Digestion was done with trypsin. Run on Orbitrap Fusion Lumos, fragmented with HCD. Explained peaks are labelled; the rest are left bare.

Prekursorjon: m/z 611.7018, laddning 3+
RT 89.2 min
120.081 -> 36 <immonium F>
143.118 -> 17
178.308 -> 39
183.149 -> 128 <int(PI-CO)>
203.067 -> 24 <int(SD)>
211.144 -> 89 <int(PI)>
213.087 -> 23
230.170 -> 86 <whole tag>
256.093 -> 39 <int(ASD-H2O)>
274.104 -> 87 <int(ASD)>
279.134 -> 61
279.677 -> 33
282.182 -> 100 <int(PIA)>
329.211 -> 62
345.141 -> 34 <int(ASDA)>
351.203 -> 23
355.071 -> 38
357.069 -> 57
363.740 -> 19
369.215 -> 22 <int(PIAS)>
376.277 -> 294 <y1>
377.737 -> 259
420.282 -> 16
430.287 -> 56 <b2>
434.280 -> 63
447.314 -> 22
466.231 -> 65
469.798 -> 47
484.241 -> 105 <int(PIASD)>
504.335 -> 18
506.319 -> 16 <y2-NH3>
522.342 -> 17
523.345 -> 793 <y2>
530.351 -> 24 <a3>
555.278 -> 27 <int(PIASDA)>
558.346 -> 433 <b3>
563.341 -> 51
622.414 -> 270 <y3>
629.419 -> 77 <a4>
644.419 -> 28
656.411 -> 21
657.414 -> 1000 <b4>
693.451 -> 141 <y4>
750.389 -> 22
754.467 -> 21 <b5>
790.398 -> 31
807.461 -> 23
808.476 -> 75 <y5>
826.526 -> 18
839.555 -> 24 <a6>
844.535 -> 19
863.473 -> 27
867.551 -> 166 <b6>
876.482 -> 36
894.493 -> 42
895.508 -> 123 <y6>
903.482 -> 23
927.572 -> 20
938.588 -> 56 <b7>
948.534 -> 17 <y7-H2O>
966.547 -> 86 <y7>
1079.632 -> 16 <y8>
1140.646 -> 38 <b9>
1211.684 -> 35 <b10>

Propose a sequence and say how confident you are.
(tmt)-SLQVPIASDAVFK(tmt)
Reliability: 99%